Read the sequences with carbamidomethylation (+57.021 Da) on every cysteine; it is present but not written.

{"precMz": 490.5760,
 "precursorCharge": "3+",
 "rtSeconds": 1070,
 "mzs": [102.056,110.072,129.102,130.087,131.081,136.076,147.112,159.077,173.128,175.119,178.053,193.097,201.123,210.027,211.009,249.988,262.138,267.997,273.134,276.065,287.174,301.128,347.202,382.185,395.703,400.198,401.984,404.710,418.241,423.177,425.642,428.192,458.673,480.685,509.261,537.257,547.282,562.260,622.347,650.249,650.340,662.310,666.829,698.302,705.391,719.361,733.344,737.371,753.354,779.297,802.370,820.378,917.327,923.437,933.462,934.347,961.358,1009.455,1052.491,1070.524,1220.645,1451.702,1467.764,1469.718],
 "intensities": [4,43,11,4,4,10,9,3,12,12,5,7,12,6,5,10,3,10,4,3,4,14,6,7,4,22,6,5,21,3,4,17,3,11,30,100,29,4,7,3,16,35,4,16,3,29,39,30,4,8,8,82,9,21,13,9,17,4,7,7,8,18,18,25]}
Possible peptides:
#1 HYVHLSADEATAR: 0.99
PTMs: none
Formula: C63H96N20O21
Calculated monoisotopic mass: 1468.7059 Da
Precursor error: +0.2 ppm
Matched intensity: 73%
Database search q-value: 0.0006
Precursor neutral mass: 1468.706 Da
Order not shown by the fragments: T11-A12
Ion assignments:
mz,ion
102.06,imm. E
110.07,imm. H
131.08,int(SA-CO)
136.08,imm. Y
159.08,int(SA)
173.13,int(LS-CO)
175.12,y1
201.12,int(LS)
273.13,a2
301.13,b2
347.20,y3
382.19,b3-H2O
395.70,b7-H2O^2
400.20,b3
404.71,b7^2
418.24,y4
509.26,a4
537.26,b4
547.28,y5
562.26,b10^2
622.35,a5
650.34,b5
662.31,y6
666.83,y12^2
719.36,b6-H2O
733.34,y7
737.37,b6
802.37,y8-H2O
820.38,y8
923.44,b8
933.46,y9
1070.52,y10
1469.72,precursor

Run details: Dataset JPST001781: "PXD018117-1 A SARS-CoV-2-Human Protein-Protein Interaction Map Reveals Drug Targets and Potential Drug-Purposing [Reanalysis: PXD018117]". Enzymatic digestion was performed using trypsin. For these measurements the instrument was Q Exactive Plus.